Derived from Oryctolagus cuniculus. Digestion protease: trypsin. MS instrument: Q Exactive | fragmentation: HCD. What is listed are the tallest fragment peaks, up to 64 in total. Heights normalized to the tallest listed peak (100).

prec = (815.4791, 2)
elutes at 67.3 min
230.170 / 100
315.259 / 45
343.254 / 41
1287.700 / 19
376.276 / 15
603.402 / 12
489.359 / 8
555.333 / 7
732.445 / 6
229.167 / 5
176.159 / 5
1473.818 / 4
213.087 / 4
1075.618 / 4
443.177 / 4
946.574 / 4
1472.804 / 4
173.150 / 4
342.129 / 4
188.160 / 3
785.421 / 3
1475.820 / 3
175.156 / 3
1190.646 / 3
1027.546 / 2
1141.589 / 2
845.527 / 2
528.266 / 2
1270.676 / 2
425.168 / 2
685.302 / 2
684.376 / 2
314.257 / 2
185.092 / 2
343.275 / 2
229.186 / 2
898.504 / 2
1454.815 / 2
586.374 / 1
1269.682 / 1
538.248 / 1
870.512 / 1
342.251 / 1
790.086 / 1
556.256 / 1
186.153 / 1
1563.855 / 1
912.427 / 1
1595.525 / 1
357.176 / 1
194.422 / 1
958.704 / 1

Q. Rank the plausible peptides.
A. {"[TMT6plex]-IPDETLENLK[TMT6plex]": "secure, 99%"}

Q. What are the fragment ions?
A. int. PD-CO (185.09); int. PD (213.09); cleaved tag (230.17); a1 (315.26); int. PDE (342.13); b1 (343.25); int. LEN (357.18); y1 (376.28); int. PDET (443.18); y2 (489.36); b3 (555.33); y3-NH3 (586.37); y3 (603.40); b4 (684.38); int. PDETLE (685.30); y4 (732.45); b5 (785.42); y5 (845.53); a6 (870.51); b6 (898.50); y6 (946.57); b7 (1027.55); y7 (1075.62); b8 (1141.59); y8 (1190.65); y9-H2O (1269.68); y9-NH3 (1270.68); y9 (1287.70)

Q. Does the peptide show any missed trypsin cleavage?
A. No site was missed.